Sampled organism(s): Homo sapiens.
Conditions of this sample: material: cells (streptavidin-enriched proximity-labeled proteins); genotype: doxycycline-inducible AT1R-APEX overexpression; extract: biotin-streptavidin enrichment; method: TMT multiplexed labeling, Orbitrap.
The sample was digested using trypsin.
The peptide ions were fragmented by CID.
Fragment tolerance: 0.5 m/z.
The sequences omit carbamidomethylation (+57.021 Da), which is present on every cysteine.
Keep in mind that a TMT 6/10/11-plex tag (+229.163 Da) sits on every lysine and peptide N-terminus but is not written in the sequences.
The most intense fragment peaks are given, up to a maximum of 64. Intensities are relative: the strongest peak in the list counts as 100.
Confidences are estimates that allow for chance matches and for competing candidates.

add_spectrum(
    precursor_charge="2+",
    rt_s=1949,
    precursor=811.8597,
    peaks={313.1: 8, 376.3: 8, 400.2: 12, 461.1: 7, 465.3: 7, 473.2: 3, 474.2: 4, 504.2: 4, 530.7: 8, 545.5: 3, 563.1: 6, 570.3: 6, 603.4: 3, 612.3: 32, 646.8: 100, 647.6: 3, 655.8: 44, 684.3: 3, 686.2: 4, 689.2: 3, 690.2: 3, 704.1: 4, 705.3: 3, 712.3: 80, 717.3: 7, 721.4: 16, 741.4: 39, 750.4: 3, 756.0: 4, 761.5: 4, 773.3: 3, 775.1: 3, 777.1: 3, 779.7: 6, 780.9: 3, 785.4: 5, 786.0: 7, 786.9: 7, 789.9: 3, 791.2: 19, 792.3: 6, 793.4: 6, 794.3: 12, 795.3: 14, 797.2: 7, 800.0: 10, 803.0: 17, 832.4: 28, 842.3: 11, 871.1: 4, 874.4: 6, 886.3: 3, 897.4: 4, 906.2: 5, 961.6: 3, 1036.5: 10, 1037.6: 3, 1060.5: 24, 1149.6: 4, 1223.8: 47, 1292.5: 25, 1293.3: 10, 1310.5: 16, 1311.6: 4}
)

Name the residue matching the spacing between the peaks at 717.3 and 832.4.
Gap of 115.1 observed, consistent with residue mass 115.0 for aspartate (D).

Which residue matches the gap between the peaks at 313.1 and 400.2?
The difference is 87.1, which corresponds to serine (S), residue mass 87.0.

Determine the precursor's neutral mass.
Applying (m/z − 1.00728) × 2 yields 1621.705 Da.

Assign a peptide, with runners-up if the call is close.
LMNEDPMYSMY
Match probability: 99%

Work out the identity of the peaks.
832.4 is b5 | 1292.5 is b9-H2O | 1060.5 is b7 | 791.2 is y6 | 803.0 is prec-H2O^2+ | 1310.5 is b9 | 400.2 is y3 | 1293.3 is b9-H2O M+1 | 313.1 is y2 | 717.3 is b4 | 570.3 is b3-H2O | 792.3 is y6 M+1 | 1149.6 is y9 | 1311.6 is b9 M+1 | 474.2 is b2 | 773.3 is y6-H2O

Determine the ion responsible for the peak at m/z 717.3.
For m/z 717.3, the assignment is b4: the first 4 residues (LMNE), charge 1+.

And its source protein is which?
Signal transducing adapter molecule 1 (STAM, Q92783), residues 374 to 384.